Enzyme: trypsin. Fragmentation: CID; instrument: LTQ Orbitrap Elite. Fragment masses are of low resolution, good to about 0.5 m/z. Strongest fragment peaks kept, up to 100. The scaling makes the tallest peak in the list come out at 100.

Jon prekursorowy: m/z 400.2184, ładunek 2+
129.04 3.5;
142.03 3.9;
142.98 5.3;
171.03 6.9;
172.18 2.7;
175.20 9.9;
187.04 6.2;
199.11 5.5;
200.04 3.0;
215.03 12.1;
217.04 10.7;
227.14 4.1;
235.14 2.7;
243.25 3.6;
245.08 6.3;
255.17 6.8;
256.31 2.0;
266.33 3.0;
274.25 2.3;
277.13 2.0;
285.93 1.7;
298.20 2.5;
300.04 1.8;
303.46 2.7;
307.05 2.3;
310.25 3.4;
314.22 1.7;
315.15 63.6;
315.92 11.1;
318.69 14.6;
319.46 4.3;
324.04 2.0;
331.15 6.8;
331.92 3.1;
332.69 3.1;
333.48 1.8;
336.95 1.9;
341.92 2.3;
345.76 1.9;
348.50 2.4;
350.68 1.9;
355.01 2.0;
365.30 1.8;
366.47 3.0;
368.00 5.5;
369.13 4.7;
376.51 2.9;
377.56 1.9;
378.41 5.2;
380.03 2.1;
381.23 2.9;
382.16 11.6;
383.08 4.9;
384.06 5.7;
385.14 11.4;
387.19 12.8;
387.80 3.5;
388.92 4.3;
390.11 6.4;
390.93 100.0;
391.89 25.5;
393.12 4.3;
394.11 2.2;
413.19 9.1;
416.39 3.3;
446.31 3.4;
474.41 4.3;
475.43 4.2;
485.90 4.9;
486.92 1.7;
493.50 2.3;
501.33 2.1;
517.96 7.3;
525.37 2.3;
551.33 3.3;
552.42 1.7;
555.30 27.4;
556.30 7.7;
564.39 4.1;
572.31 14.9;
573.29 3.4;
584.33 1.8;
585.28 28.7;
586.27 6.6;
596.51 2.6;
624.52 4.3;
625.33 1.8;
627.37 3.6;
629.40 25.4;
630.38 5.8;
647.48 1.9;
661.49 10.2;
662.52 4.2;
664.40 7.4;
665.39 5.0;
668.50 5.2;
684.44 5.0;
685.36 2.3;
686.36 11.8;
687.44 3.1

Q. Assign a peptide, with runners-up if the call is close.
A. ITGDPYK[Label:13C(6)] (prob. 95%)

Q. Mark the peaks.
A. 413.19 [y3] | 585.28 [y5] | 686.36 [y6] | 215.03 [b2] | 387.19 [b4] | 298.20 [y2-18] | 390.93 [precursor-18^2] | 586.27 [y5 iso1] | 687.44 [y6 iso1]

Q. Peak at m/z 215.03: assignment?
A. It is b2 at m/z 215.03: the first 2 residues (IT), charge 1+.